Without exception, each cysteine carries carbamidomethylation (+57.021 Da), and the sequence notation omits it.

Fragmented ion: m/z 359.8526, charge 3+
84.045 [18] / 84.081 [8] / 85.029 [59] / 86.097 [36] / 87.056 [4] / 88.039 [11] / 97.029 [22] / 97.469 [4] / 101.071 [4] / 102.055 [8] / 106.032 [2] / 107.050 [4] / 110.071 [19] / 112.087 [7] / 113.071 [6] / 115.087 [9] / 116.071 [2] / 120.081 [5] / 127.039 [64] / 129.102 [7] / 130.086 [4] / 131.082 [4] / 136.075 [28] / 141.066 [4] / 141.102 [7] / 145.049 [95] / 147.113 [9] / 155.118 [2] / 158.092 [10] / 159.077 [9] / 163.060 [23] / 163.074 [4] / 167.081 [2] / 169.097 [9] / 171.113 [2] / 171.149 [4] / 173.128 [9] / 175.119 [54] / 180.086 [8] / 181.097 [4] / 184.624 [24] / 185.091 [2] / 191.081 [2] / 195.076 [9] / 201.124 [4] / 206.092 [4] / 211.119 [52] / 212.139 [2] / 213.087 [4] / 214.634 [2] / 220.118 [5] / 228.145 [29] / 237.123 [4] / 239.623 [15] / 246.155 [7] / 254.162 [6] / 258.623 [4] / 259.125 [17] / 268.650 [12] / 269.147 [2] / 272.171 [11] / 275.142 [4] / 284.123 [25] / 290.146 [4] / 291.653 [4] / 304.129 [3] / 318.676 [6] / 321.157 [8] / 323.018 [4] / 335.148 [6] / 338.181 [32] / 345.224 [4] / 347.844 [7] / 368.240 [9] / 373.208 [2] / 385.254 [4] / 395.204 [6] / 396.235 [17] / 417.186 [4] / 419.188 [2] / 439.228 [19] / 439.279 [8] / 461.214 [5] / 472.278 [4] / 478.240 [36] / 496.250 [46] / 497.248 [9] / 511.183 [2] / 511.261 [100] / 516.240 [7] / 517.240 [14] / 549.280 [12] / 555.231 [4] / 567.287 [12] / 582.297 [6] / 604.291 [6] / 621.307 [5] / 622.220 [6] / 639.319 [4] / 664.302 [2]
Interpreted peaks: 175.119 is y1, 338.181 is y2, 439.228 is y3, 220.118 is y3 2+, 496.250 is y4, 567.287 is y5, 228.145 is b2, 396.235 is b4, 511.261 is b5, 582.297 is b6, 291.653 is b6 2+, 639.319 is b7, 158.092 is y1-NH3, 321.157 is y2-NH3, 478.240 is y4-H2O, 239.623 is y4-H2O 2+, 549.280 is y5-H2O, 275.142 is y5-H2O 2+, 664.302 is y6-H2O, 211.119 is b2-NH3, 621.307 is b7-H2O, 368.240 is a4, 284.123 is internal-PAD, 88.039 is imm. D, 112.087 is imm. R-NH3, 136.075 is imm. Y
Top candidate: ARPADAGTYR [99%]
PTMs: none
Formula: C45H72N16O15
Monoisotopic mass: 1076.5363 Da
Mass error: -0.3 ppm
Backbone bonds with an ion: 7 of 9
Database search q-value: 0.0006
Protein's organism: Mus musculus
Observed mass: 1076.536 Da
Cleavage: one end was not made by the enzyme
Order taken from the database: A1-R2, P3-A4

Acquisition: The sample was taken from Mus musculus. Experimental condition: genotype: wild type. The proteins had been digested by trypsin. Setup: Q Exactive Plus, HCD.